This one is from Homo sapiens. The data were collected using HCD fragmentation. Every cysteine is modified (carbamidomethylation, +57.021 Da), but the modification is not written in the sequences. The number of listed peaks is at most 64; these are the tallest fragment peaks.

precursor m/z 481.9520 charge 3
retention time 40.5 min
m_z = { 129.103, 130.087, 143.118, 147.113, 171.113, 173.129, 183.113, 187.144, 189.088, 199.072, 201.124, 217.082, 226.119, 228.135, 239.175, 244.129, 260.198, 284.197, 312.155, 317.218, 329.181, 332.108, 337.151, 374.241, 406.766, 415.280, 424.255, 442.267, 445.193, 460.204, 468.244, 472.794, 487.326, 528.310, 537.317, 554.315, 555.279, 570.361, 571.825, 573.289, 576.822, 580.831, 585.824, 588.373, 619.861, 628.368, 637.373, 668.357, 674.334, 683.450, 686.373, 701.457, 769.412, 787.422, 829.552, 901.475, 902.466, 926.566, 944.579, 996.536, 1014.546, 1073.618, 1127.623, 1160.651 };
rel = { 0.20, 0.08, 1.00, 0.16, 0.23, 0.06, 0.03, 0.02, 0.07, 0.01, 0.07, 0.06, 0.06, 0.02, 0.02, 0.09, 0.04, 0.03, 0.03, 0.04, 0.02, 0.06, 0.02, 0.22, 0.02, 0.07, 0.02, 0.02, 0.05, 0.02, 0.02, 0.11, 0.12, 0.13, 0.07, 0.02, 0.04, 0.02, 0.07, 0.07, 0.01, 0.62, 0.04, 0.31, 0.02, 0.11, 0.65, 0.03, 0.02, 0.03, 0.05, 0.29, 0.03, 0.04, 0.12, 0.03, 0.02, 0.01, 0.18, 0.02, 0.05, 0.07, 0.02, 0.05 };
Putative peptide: GILSEDKLTIGGIK 0.99
Modified residues: none; Elemental formula: C64H114N16O21; Monoisotopic mass: 1442.8344 Da; Precursor mass error: -0.2 ppm; Matched intensity: 89%; Backbone bonds with an ion: 12 of 13; Organism: Homo sapiens; Measured neutral mass: 1442.834 Da
Matched peaks: {"a2": 143.118, "y12(2+)": 637.373, "y11(2+)": 580.831, "y6": 588.373, "y7": 701.457, "b2": 171.113, "y4": 374.241, "y1-18": 129.103, "y9": 944.579, "y1": 147.113, "y10-18(2+)": 528.310, "y5": 487.326, "y8": 829.552, "y12-18(2+)": 628.368, "y9(2+)": 472.794, "internal DK": 244.129, "y1-17": 130.087, "y10(2+)": 537.317, "y10": 1073.618, "internal LS": 201.124, "y8(2+)": 415.280, "internal SE-28": 189.088, "y11-18(2+)": 571.825, "internal LS-28": 173.129, "internal SED": 332.108, "internal SE": 217.082, "internal LSED": 445.193, "y11": 1160.651, "y2": 260.198, "y3": 317.218, "internal LS-18": 183.113, "y7-18": 683.450, "b3": 284.197, "internal SEDK": 460.204, "internal TIGG": 329.181, "internal IGG": 228.135, "y6-18": 570.361, "b11": 1127.623, "y8-17(2+)": 406.766, "internal SE-18": 199.072, "y9-18": 926.566}